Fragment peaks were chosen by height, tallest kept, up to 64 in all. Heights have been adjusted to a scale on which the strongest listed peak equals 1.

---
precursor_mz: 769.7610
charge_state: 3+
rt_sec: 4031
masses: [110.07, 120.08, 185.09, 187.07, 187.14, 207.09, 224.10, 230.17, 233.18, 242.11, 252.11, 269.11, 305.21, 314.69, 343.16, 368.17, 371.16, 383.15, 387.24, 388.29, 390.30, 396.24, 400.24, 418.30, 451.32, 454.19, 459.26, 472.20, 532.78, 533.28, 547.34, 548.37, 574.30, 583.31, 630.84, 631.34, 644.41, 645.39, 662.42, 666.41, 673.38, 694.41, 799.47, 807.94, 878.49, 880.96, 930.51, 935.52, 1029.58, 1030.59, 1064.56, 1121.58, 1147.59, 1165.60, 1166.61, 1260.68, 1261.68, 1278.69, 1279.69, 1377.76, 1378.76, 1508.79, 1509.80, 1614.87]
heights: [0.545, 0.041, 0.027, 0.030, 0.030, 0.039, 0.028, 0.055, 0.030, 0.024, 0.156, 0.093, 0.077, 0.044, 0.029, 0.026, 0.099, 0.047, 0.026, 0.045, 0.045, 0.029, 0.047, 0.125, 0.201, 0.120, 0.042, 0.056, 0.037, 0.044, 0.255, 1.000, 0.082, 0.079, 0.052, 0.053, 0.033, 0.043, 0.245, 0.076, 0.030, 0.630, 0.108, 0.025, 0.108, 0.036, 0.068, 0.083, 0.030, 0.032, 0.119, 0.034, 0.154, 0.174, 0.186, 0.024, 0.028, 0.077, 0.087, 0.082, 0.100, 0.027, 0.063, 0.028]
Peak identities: y1 451.32; y2 548.37; y3 662.42; y4 799.47; y4++ 400.24; y5 930.51; y6 1029.58; b1 418.30; b2 547.34; b3 694.41; b5 878.49; b6 935.52; b7 1064.56; b8 1165.60; b9 1278.69; b10 1377.76; b11 1508.79; y3-H2O 644.41; y3-NH3 645.39; b8-H2O 1147.59; b9-H2O 1260.68; a1 390.30; a3 666.41; internal-PS 185.09; internal-GE 187.07; internal-PSG-H2O 224.10; internal-PSG 242.11; internal-HN 252.11; internal-MH 269.11; internal-VMH 368.17; internal-PSGE 371.16; internal-MHN 383.15; internal-PSGET 472.20; imm(H) 110.07; imm(F) 120.08; whole tag 305.21; y6 iso1 1030.59; b8 iso1 1166.61; b9-H2O iso1 1261.68; b9 iso1 1279.69; b10 iso1 1378.76
Peptide: (+304.21)-LEFPSGETIVMHNPK(+304.21) (near certain)
Modified residues: a TMTpro tag on the N-terminus and a TMTpro tag on K15 | Chemical formula: C92[13C]14H169N21[15N]4O29S | Calculated monoisotopic mass: 2306.2590 Da | Mass error: +0.9 ppm | Backbone bonds with an ion: 13 of 14 | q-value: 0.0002 | Species: Homo sapiens | Precursor neutral mass: 2306.261 Da | Order taken from the database: P4-S5

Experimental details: The sample under study is from Homo sapiens. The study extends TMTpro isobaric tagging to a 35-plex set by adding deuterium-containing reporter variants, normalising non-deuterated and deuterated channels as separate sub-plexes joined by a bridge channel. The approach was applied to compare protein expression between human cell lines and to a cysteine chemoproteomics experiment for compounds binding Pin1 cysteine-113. Sample details: material: cells. Cleaved with trypsin. Fragmentation technique: HCD.